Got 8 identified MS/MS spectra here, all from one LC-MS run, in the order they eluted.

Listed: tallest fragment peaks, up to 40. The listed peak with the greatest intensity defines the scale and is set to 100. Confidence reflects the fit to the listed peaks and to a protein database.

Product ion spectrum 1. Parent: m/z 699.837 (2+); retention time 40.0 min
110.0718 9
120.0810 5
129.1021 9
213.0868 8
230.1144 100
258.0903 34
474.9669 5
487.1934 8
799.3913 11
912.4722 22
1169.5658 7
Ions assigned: y2+ 230.1144; y4+ 487.1934; b8+ 799.3913; b9+ 912.4722; b11+ 1169.5658; y2-NH3+ 213.0868; internal PC(cam) 258.0903
Possible sequences: {"KAENGLADIPC(cam)PN": "90%"}
Intensity explained: 87% | Protein: Glycine--tRNA ligase (NMQ05_16380, A0ACD4B4R8) | Position in protein: 115-127 | Peptide ends: one end was not made by the enzyme

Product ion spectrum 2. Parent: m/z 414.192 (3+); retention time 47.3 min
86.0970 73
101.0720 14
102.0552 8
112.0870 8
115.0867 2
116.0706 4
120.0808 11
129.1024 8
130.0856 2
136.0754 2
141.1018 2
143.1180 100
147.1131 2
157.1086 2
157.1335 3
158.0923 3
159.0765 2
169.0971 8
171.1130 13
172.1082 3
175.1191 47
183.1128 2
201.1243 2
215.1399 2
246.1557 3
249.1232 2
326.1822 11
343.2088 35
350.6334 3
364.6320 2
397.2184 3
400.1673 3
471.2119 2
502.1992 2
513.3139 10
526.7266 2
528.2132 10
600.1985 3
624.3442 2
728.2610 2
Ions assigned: y1+ 175.1191; y2+ 246.1557; y3+ 343.2088; y3++ 172.1082; y5+ 513.3139; y8++ 471.2119; b2+ 171.1130; b5+ 600.1985; b6+ 728.2610; y1-H2O+ 157.1086; y1-NH3+ 158.0923; y3-NH3+ 326.1822; y4-NH3+ 397.2184; y6-NH3+ 624.3442; y9-H2O++ 526.7266; a2+ 143.1180; internal AP-CO 141.1018; internal AP 169.0971; Imm-L/I 86.0970; Imm-Q 101.0720; Imm-E 102.0552; Imm-R-NH3 112.0870; Imm-F 120.0808
Possible sequences: {"GLEFDQVAPAR plus a calcium ion in place of two protons (+37.947 Da), site not determined": "90%"}

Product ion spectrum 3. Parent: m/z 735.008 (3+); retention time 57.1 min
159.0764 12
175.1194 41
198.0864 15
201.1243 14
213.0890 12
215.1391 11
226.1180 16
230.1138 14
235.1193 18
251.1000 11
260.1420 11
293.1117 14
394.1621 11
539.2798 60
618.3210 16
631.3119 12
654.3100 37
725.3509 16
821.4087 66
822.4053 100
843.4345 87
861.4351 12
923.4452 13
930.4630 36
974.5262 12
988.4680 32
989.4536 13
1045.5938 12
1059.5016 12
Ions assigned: y5+ 539.2798; y6+ 654.3100; y7+ 725.3509; y8+ 822.4053; y9+ 923.4452; b2+ 260.1420; b5+ 631.3119; b8+ 988.4680; internal YET 394.1621
Possible sequences: {"MKELEELDYETPAN(deam)SGFTK": "90%"}
Intensity explained: 40% | Protein: 30S ribosomal protein S2 (rpsB, A0ACD4B1K3) | Position in protein: 114-132

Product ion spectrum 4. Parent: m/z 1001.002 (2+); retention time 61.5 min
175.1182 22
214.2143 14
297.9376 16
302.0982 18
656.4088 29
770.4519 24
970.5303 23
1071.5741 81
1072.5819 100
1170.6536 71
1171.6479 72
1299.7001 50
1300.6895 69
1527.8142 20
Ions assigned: y1+ 175.1182; y6+ 656.4088; y7+ 770.4519; y9+ 970.5303; y10+ 1071.5741; y11+ 1170.6536; y12+ 1299.7001; internal DGE 302.0982; y10+ isotope 1072.5819; y11+ isotope 1171.6479
Possible sequences: {"TADGENLEVTAENPVSVVR with an M+1 precursor": "85%", "other": "15%"}
Intensity explained: 80%

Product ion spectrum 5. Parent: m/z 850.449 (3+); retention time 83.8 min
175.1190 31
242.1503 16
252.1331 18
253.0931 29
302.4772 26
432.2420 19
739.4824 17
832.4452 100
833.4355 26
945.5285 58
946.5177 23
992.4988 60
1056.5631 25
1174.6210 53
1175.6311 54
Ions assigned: y4+ 432.2420; y8+ 832.4452; y9+ 945.5285; y11+ 1174.6210; b2+ 253.0931; b9+ 992.4988; y10-NH3+ 1056.5631; internal QL 242.1503; y11+ isotope 1175.6311
Possible sequences: {"DHTRPNTLGPATLTQLGETLDGLK with an M+1 precursor": "85%", "other": "15%"}
Intensity explained: 75%

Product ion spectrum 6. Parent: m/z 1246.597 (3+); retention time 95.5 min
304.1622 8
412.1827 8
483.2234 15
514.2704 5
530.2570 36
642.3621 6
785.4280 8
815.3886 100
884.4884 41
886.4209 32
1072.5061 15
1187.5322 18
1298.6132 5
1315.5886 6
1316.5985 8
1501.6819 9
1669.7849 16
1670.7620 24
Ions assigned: y2+ 304.1622; y4+ 530.2570; y7+ 815.3886; y8+ 886.4209; y9+ 1072.5061; y10+ 1187.5322; y11+ 1315.5886; y12+ 1501.6819; b6+ 785.4280; b7+ 884.4884; internal PAQD 412.1827; internal PAQDA 483.2234; y11+ isotope 1316.5985
Possible sequences: {"IEKDLWVPAQDALNADGETPAWQDWAPSTPEER with an M+2 precursor": "85%", "other": "15%"}
Intensity explained: 84%

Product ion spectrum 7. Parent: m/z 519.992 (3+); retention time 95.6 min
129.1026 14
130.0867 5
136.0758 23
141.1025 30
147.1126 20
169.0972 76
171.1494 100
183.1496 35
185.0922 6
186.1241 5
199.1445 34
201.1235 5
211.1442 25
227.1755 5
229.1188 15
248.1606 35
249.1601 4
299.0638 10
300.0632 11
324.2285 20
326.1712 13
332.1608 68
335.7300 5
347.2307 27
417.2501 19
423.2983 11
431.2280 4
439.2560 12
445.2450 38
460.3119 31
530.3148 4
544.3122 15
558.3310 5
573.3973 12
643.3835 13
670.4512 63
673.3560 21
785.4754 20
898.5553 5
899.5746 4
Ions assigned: y1+ 147.1126; y2+ 248.1606; y3+ 347.2307; y4+ 460.3119; y5+ 573.3973; y6+ 670.4512; y6++ 335.7300; y7+ 785.4754; y8+ 898.5553; b5+ 544.3122; y1-H2O+ 129.1026; y1-NH3+ 130.0867; internal PII 324.2285; internal LDP 326.1712; internal PAY 332.1608; internal PIIV 423.2983; internal VPAY 431.2280; internal LLDP 439.2560; internal PAYL 445.2450; internal PAYLL 558.3310; internal PAYLLD 673.3560; Imm-Y 136.0758
Possible sequences: {"IVPAYLLDPIIVTK with an M+3 precursor": "98%"}
Intensity explained: 54% | Protein: Sugar ABC transporter substrate-binding protein (chvE, A0ACD4B2R9) | Position in protein: 337-350

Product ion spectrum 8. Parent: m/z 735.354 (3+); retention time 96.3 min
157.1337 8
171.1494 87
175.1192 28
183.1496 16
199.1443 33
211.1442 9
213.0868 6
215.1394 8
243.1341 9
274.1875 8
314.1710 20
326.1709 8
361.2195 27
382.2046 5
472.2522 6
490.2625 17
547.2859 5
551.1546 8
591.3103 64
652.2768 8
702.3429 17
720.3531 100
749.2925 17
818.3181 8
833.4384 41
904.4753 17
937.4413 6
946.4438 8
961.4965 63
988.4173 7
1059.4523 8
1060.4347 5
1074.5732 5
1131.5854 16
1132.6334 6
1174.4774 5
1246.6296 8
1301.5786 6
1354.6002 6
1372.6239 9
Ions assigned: y1+ 175.1192; y2+ 274.1875; y3+ 361.2195; y4+ 490.2625; y5+ 591.3103; y6+ 720.3531; y7+ 833.4384; y8+ 904.4753; y9+ 961.4965; y10+ 1074.5732; b2+ 199.1443; b3+ 314.1710; y4-H2O+ 472.2522; y6-H2O+ 702.3429; a2+ 171.1494; internal PL-CO 183.1496; internal PL 211.1442; internal DP 213.0868; internal IE-CO 215.1394; internal IE 243.1341; internal DPL 326.1709
Possible sequences: {"VVDPLGNPIDGLGAIETESVR and an iron(III) ion in place of three protons (+52.911 Da), position not fixed by the fragments": "90%"}
Protein: F0F1 ATP synthase subunit alpha (atpA, A0ACD4B1R8) | Position in protein: 111-131

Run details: The sample was prepared from Microbacterium sp. Recorded for this sample: strain: HG3. Digestion protease: trypsin. Measured on Q Exactive HF.